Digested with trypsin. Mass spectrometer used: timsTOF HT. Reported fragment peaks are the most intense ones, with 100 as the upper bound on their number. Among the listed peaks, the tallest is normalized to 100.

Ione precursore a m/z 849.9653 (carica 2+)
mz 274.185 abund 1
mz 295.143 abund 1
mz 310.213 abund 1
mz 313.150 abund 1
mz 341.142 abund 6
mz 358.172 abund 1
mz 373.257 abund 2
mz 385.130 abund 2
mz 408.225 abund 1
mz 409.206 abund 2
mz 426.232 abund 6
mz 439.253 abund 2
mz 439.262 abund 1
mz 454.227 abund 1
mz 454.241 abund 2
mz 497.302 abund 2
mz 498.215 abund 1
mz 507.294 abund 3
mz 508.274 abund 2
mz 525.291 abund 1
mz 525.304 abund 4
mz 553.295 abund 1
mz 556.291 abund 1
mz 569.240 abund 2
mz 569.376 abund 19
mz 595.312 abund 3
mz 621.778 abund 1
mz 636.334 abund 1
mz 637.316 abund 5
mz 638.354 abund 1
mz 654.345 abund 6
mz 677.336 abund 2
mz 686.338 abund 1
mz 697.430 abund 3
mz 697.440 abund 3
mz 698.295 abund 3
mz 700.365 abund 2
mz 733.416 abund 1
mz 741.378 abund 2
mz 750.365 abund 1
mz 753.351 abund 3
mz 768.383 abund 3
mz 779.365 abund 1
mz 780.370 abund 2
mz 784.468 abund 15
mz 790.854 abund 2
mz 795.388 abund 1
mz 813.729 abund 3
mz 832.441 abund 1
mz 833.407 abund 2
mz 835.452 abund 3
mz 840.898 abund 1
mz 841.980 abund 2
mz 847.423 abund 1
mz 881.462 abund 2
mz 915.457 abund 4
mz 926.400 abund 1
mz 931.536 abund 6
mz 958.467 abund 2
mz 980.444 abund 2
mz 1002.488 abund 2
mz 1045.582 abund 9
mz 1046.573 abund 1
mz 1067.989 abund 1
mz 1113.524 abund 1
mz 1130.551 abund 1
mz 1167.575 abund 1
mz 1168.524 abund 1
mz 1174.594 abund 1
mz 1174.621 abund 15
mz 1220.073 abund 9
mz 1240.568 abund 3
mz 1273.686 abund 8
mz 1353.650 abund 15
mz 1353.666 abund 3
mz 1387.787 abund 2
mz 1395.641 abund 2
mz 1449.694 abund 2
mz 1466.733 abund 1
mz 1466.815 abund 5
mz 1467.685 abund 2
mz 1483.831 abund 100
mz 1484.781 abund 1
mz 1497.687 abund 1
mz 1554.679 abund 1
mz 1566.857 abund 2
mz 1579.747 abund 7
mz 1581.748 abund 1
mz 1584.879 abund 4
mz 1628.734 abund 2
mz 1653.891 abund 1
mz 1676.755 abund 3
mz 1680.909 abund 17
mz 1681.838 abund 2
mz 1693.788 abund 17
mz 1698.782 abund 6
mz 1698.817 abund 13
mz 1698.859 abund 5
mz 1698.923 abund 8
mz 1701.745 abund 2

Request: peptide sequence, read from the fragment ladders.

Neutral mass 1697.916 Da (precursor m/z 849.9653, 2+).

From the C-terminus, the y series, with water plus one proton (19.018) as its origin:
y2 274.185: +255.167 = a gap (could be R + V, in either order)
y3 373.257: +99.072 = V
y5 569.376: +196.119 = a gap (could be P + V, in either order)
y6 697.440: +128.064 = Q
y7 784.468: +87.028 = S
y8 931.536: +147.068 = F
y9 1045.582: +114.046 = N
y10 1174.621: +129.039 = E
y11 1273.686: +99.065 = V
y13 1483.831: +210.145 = a gap (could be L/I + P, in either order)
y14 1584.879: +101.048 = T
Final y -> MH+: 114.04 = N

b series (read from the N-terminus; start 1.007, a proton):
b ion 313.150: +312.143 = an unread stretch
b ion 426.232: +113.082 = L/I
b ion 525.304: +99.072 = V
b ion 654.345: +129.041 = E
b ion 768.383: +114.038 = N
b ion 915.457: +147.074 = F
b ion 1002.488: +87.031 = S
b ion 1130.551: +128.063 = Q

Given the precursor mass, the b ion at 313.150 and the y ion at 1483.831 break bonds that are 97.05 apart: P

The steps fix NTPLVENFSQ<gap 196.119>V<gap 255.167>, where a mass stands for residues that they leave open. Mass does not tell L from I, so L stands for either.

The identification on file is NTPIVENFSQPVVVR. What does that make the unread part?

PV accounts for the 196.119 gap (calc. 196.121).
VR accounts for the 255.167 gap (calc. 255.170).
Its calculated mass is 1697.910 Da, and the precursor gives 1697.916.

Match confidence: high
Annotated peaks: y2 +VR at 274.185, y3 +V at 373.257, y5 +PV at 569.376, y6 +Q at 697.440, y7 +S at 784.468, y8 +F at 931.536, y9 +N at 1045.582, y10 +E at 1174.621, y11 +V at 1273.686, y13 +PI at 1483.831, y14 +T at 1584.879, b3 +NTP at 313.150, b4 +I at 426.232, b5 +V at 525.304, b6 +E at 654.345, b7 +N at 768.383, b8 +F at 915.457, b9 +S at 1002.488, b10 +Q at 1130.551, y13-17 at 1466.815, y13-18^2 at 733.416, y14-18 at 1566.857, b3-18 at 295.143, b4-18 at 408.225, b4-17 at 409.206, b5-18 at 507.294, b5-17 at 508.274, b6-18 at 636.334, b6-17 at 637.316, b7-18 at 750.365, b10-17 at 1113.524, precursor at 1698.923, int. PIV at 310.213, int. PIVE at 439.253, int. PIVEN at 553.295, int. PIVENF at 700.365